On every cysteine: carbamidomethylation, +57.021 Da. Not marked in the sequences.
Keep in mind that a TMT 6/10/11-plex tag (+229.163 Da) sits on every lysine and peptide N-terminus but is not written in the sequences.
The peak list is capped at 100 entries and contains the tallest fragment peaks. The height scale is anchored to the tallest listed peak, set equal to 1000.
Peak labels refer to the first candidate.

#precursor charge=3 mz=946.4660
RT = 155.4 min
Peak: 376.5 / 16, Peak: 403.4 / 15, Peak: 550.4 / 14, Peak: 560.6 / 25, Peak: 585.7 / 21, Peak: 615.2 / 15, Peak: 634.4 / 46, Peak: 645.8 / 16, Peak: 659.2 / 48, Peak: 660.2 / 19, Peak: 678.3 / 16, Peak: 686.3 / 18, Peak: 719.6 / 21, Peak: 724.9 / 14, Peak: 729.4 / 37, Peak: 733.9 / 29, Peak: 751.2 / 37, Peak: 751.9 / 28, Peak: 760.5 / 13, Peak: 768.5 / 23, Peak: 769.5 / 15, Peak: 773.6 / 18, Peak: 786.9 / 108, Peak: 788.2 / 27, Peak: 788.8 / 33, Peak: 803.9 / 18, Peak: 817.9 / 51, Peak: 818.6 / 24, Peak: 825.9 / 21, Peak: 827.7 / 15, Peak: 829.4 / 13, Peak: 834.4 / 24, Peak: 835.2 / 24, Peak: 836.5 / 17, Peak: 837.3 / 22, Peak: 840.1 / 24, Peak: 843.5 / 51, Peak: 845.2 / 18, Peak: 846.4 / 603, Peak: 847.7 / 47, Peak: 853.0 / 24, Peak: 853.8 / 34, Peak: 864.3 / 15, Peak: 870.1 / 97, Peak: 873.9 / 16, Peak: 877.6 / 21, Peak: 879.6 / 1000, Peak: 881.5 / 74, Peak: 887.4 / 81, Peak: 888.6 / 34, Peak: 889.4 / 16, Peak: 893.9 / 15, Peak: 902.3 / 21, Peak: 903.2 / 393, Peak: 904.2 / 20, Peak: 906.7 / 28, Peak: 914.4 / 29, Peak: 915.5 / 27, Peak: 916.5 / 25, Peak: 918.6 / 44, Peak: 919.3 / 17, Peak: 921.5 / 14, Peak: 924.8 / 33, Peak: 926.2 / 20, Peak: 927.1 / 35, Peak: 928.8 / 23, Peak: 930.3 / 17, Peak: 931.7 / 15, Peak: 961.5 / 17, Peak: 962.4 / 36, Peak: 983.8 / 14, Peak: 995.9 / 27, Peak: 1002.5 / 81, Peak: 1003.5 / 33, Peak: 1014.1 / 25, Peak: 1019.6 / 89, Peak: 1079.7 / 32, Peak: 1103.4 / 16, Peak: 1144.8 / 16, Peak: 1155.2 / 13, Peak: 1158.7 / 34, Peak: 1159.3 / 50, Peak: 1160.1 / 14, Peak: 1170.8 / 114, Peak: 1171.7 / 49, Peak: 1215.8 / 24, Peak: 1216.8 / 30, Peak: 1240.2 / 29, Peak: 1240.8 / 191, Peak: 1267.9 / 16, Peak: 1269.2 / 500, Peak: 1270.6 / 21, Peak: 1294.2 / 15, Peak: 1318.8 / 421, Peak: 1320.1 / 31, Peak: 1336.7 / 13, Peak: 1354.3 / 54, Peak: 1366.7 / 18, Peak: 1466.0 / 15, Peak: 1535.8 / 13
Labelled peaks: 834.4 [y_14²⁺] | 870.1 [y_15²⁺ +A] | 918.6 [y_16²⁺ +P] | 788.2 [b_5] | 887.4 [b_6 +V] | 1002.5 [b_7 +D] | 1170.8 [b_9 +PA] | 751.2 [b_12²⁺ +PYA] | 786.9 [b_13²⁺ +A] | 879.6 [b_14²⁺ +W] | 1158.7 [b_18²⁺] | 1240.2 [b_19²⁺ +Y] | 1003.5 [b_7 isotope] | 1171.7 [b_9 isotope]
Best hit: GCIVEVDPAPYAAWYEQHYGVAL - 99%
Mods: only the fixed ones; Molecular formula: C129[13C]4H190N29[15N]O37S; Monoisotopic mass: 2836.3733 Da; Cleavages seen: 10 of 22; Source protein: 40S ribosomal protein S8 (PAPYR_8712, A0ABQ8UH82); Organism: Paratrimastix pyriformis; Neutral mass: 2836.376 Da; Specificity: one end was not made by the enzyme; Residues the ladder does not order: G1-E5, P10-A12, Y15-H18, G20-L23

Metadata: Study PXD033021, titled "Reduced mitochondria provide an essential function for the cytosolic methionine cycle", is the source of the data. The sample derives from Paratrimastix pyriformis. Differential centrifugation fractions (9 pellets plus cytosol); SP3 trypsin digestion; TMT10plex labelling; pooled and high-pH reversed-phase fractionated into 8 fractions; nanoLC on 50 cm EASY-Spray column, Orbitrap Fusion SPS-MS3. Experimental condition: material: cells; tmt channels: differential centrifugation subcellular fractions (LOPIT). Digested with trypsin. Spectra were recorded on Orbitrap Fusion using CID fragmentation. Fragments were measured at unit resolution, so match them within 0.5 m/z.